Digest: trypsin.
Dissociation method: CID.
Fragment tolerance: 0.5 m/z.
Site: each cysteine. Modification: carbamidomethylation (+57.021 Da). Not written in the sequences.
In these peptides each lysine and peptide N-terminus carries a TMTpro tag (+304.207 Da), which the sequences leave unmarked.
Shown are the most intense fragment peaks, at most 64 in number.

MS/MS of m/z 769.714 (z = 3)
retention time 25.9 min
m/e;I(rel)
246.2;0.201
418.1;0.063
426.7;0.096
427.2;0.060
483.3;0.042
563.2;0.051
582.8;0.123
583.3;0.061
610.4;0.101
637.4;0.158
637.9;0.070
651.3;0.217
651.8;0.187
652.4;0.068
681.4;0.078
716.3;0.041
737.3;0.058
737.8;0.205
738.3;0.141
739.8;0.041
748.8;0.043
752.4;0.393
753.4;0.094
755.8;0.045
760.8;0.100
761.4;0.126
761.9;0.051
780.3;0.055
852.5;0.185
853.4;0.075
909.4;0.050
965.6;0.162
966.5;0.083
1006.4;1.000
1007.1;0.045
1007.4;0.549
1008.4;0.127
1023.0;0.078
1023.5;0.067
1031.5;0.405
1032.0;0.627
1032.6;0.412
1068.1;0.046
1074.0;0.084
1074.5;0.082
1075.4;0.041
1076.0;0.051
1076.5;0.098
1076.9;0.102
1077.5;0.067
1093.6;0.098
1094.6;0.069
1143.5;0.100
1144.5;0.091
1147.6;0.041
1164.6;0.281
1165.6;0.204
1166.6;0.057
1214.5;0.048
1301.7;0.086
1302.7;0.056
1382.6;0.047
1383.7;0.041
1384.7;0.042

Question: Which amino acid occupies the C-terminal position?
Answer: R = arginine.

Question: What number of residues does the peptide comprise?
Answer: Residues: 20.

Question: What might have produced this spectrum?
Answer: {"SFAANGIQAHPESSTGSDAR": "99%"}

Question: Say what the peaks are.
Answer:
1006.4 → y10
1032.0 → b18++
1164.6 → b9
651.3 → b10++
1165.6 → b9 isotope
246.2 → y2
852.5 → b6
965.6 → b7
582.8 → b9++
610.4 → b3
1143.5 → y11
1093.6 → b8
426.7 → b6++
1144.5 → y11 isotope
1301.7 → b10
966.5 → b7 isotope
681.4 → b4
853.4 → b6 isotope
1094.6 → b8 isotope
1302.7 → b10 isotope
780.3 → y8
909.4 → y9
1214.5 → y12
1147.6 → b9-NH3

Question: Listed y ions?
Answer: y2, y8, y9, y10, y11 and y12.

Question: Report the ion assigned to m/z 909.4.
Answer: The annotation at m/z 909.4 is y9, which stands for the last 9 residues (ESSTGSDAR), charge 1+.

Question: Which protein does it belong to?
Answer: Deoxynucleotidyltransferase terminal-interacting protein 2 (DNTTIP2, Q5QJE6), residues 25 to 44.

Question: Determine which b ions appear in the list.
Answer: b3, b4, b6, b7, b8, b9, b10 and b18.